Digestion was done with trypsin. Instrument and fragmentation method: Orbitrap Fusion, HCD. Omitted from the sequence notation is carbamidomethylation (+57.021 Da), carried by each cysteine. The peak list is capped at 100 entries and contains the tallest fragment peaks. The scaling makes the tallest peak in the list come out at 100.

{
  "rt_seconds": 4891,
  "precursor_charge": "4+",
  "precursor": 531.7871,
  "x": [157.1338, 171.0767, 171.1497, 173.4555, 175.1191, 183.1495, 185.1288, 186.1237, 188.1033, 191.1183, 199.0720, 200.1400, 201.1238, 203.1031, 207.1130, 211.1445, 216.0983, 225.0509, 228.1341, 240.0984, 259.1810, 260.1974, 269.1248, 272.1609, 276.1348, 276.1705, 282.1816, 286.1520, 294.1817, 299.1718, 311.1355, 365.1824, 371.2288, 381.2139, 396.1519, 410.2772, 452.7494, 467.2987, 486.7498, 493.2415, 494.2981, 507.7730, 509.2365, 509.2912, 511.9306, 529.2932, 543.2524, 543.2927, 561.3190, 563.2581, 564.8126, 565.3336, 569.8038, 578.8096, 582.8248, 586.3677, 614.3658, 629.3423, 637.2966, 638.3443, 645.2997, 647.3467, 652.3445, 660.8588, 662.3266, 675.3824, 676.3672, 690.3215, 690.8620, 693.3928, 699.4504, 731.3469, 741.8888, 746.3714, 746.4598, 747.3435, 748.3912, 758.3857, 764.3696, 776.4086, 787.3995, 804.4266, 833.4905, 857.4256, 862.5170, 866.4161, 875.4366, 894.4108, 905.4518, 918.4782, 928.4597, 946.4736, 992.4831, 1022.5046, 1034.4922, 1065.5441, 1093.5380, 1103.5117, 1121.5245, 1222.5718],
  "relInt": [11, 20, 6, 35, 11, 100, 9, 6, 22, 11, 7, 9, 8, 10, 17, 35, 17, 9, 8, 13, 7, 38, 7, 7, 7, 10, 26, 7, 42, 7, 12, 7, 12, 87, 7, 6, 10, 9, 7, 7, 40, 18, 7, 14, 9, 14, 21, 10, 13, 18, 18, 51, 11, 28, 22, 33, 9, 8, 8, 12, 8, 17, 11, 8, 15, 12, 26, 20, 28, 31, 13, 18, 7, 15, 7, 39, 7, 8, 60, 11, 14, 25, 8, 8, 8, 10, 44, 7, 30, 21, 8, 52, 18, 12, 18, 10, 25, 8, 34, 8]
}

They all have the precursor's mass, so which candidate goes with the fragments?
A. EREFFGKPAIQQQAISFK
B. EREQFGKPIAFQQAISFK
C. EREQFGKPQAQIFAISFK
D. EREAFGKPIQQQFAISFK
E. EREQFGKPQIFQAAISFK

Answer: B
Per candidate, the matched b and y ions number 7 for A, 14 for B, 10 for C, 7 for D and 10 for E.

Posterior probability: 0.99
Marked peaks: 269.1248 b2-17 | 272.1609 AIS internal | 276.1705 y2-18 | 282.1816 PIA internal | 286.1520 b2 | 294.1817 y2 | 381.2139 y3 | 410.2772 KPIA internal | 486.7498 b8^2+ | 494.2981 y4 | 543.2524 b4 | 543.2927 b9^2+ | 565.3336 y5 | 569.8038 b10-18^2+ | 578.8096 b10^2+ | 652.3445 b11^2+ | 662.3266 a5 | 675.3824 y6-18 | 676.3672 y6-17 | 690.3215 b5 | 693.3928 y6 | 747.3435 b6 | 804.4266 y7-17 | 857.4256 b7-18 | 875.4366 b7